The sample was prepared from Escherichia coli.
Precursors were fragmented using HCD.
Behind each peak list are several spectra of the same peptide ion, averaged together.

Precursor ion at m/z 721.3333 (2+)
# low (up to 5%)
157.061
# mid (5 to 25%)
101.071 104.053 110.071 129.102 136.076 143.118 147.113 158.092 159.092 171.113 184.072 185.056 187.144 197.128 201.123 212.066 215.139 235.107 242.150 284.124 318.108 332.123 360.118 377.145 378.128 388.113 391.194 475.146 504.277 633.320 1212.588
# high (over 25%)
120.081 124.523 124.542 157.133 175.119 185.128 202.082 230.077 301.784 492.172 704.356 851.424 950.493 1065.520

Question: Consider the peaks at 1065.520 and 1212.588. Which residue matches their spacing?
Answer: That is a gap of 147.068, so it matches phenylalanine (F) (residue mass 147.068).

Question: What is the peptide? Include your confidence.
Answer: NDFDVFAELSER - 99%

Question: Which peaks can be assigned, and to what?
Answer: 175.12 is y1; 391.19 is y3; 504.28 is y4; 633.32 is y5; 704.36 is y6; 851.42 is y7; 950.49 is y8; 1065.52 is y9; 1212.59 is y10; 230.08 is b2; 377.15 is b3; 492.17 is b4; 158.09 is y1-NH3; 212.07 is b2-H2O; 360.12 is b3-NH3; 475.15 is b4-NH3; 202.08 is a2; 201.12 is LS internal; 378.13 is DFD internal; 120.08 is imm. F

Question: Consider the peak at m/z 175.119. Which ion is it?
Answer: m/z 175.119 represents y1, namely the last residue (R), charge 1+.

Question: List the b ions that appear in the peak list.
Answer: b2, b3 and b4.

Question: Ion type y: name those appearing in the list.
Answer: y1, y3, y4, y5, y6, y7, y8, y9 and y10.

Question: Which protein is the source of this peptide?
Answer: Biotin sulfoxide reductase (bisC, P20099), residues 506 to 517.